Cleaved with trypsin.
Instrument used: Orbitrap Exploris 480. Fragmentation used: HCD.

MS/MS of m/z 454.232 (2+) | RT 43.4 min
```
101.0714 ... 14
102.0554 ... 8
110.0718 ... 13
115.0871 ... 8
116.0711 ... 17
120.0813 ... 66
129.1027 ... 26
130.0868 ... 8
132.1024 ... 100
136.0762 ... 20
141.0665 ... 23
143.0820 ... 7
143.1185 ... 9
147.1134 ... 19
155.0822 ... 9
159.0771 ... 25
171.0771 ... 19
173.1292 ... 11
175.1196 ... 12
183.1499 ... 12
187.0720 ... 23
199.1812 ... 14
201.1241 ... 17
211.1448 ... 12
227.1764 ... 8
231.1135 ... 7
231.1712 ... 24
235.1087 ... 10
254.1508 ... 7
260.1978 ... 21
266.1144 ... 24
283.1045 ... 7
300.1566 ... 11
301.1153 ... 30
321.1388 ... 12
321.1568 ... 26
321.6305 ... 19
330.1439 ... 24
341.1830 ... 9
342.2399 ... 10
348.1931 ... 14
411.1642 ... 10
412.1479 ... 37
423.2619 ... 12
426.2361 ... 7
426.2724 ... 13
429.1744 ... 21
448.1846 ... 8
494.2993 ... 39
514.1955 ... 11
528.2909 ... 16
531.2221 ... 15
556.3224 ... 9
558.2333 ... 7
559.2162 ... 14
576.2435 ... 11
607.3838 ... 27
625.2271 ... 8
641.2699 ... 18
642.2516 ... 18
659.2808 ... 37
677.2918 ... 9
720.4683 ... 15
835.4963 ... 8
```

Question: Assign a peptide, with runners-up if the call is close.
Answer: QDGQFTVL
P(correct): 0.99

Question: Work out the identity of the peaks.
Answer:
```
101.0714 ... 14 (a1)
102.0554 ... 8 (unknown)
110.0718 ... 13 (unknown)
115.0871 ... 8 (unknown)
116.0711 ... 17 (unknown)
120.0813 ... 66 (imm. F)
129.1027 ... 26 (unknown)
130.0868 ... 8 (unknown)
132.1024 ... 100 (y1)
136.0762 ... 20 (unknown)
141.0665 ... 23 (unknown)
143.0820 ... 7 (unknown)
143.1185 ... 9 (unknown)
147.1134 ... 19 (unknown)
155.0822 ... 9 (unknown)
159.0771 ... 25 (unknown)
171.0771 ... 19 (unknown)
173.1292 ... 11 (unknown)
175.1196 ... 12 (unknown)
183.1499 ... 12 (unknown)
187.0720 ... 23 (unknown)
199.1812 ... 14 (unknown)
201.1241 ... 17 (unknown)
211.1448 ... 12 (unknown)
227.1764 ... 8 (unknown)
231.1135 ... 7 (unknown)
231.1712 ... 24 (y2)
235.1087 ... 10 (unknown)
254.1508 ... 7 (unknown)
260.1978 ... 21 (unknown)
266.1144 ... 24 (unknown)
283.1045 ... 7 (b3-H2O)
300.1566 ... 11 (unknown)
301.1153 ... 30 (b3)
321.1388 ... 12 (unknown)
321.1568 ... 26 (unknown)
321.6305 ... 19 (unknown)
330.1439 ... 24 (unknown)
341.1830 ... 9 (unknown)
342.2399 ... 10 (unknown)
348.1931 ... 14 (FTV internal)
411.1642 ... 10 (b4-H2O)
412.1479 ... 37 (b4-NH3)
423.2619 ... 12 (unknown)
426.2361 ... 7 (unknown)
426.2724 ... 13 (unknown)
429.1744 ... 21 (b4)
448.1846 ... 8 (DGQF internal)
494.2993 ... 39 (unknown)
514.1955 ... 11 (unknown)
528.2909 ... 16 (unknown)
531.2221 ... 15 (unknown)
556.3224 ... 9 (unknown)
558.2333 ... 7 (b5-H2O)
559.2162 ... 14 (b5-NH3)
576.2435 ... 11 (b5)
607.3838 ... 27 (unknown)
625.2271 ... 8 (unknown)
641.2699 ... 18 (unknown)
642.2516 ... 18 (unknown)
659.2808 ... 37 (b6-H2O)
677.2918 ... 9 (b6)
720.4683 ... 15 (unknown)
835.4963 ... 8 (unknown)
```